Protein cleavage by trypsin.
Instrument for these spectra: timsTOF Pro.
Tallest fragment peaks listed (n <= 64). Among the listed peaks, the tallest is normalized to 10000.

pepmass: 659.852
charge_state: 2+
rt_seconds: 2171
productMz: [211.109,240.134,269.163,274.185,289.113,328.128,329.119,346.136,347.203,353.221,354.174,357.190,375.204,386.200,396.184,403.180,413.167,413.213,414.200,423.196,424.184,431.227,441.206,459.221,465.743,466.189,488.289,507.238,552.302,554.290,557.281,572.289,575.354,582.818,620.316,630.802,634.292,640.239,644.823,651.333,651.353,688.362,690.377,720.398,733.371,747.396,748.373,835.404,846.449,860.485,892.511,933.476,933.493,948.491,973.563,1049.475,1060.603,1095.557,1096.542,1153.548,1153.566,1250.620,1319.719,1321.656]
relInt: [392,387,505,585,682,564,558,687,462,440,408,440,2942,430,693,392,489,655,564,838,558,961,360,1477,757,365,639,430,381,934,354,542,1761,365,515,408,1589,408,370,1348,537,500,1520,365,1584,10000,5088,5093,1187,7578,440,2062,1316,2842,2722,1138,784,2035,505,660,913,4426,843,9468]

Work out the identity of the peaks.
274.185: y_2
289.113: internal SNS
328.128: b_4-H2O
346.136: b_4
431.227: a_5
441.206: b_5-H2O
459.221: b_5
554.290: b_6-H2O
575.354: y_5
651.333: parent-NH3²⁺
690.377: y_6
747.396: y_7
860.485: y_8
973.563: y_9
1060.603: y_10

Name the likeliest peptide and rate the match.
1. GSNSLLGDTSLVR (confident)

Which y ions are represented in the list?
y2, y5, y6, y7, y8, y9 and y10.

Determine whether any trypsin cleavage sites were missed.
None.

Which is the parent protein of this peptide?
TonB-dependent receptor (CCNA_02910, A0A0H3CBS1), residues 459 to 471.